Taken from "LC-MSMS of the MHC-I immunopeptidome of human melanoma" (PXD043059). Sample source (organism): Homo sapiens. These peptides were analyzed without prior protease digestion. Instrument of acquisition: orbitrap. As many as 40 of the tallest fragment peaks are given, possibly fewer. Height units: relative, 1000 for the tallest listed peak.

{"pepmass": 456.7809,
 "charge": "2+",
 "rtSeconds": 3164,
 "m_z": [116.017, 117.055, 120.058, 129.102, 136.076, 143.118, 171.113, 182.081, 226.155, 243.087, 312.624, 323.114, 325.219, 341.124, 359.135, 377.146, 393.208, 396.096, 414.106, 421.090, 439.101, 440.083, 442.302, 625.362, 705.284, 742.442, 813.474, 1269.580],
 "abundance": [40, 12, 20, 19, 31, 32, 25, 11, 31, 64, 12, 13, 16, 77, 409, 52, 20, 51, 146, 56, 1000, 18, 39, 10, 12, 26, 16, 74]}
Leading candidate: VASNVPKVV
Confidence in the match: 0.90
Competing matches: -
Modifications: none; Elemental formula: C41H73N11O12; Error: +3.5 ppm; Explained intensity: 6%; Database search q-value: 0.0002; Protein's organism: Homo sapiens; Neutral mass: 911.547 Da
Explained peaks: 442.302 y4+; 742.442 y7+; 813.474 y8+; 171.113 b2+; 143.118 a2+